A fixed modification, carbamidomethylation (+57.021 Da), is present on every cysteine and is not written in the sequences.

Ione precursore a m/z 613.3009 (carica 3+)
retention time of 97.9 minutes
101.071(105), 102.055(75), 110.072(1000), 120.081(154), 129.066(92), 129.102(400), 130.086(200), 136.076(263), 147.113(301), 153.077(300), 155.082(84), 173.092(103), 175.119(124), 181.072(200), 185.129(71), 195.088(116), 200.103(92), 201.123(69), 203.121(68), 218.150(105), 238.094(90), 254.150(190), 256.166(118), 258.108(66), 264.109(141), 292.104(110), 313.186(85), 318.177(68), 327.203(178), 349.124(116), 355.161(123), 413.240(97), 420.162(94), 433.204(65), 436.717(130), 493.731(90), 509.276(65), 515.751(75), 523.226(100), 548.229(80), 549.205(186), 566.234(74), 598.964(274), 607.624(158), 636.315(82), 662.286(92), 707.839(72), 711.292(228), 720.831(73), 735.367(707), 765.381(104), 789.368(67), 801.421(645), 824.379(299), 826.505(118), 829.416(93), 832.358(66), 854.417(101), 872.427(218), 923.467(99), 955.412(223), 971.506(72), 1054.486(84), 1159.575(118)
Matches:
- (carb)-HGAGAEISTVHPEQYAK [0.99]
Modified residues: carbamylation on the N-terminus
Chemical formula: C79H120N24O27
Monoisotopic mass: 1836.8755 Da
Error: +2.9 ppm
Intensity explained: 53%
Cleavages seen: 11 of 16
Protein match: Phosphatidylinositol 5-phosphate 4-kinase type-2 gamma (PIP4K2C, Q8TBX8)
Protein's organism: Homo sapiens
Measured neutral mass: 1836.881 Da
Peak assignments:
147.113  y1
218.150  y2
509.276  y4
735.367  y6
872.427  y7
436.717  y7^2
971.506  y8
1159.575  y10
765.381  y14^2
829.416  y16^2
181.072  b1
238.094  b2
566.234  b6
129.102  y1-18
130.086  y1-17
201.123  y2-17
854.417  y7-18
548.229  b6-18
720.831  b14-17^2
153.077  a1
607.624  parent-17^3
129.066  int. GA
200.103  int. AGA
258.108  int. EQ
355.161  int. PEQ
101.071  Q immonium
102.055  E immonium
110.072  H immonium
136.076  Y immonium

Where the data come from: Organism: Homo sapiens. The digesting enzyme was trypsin. Fragmented by HCD.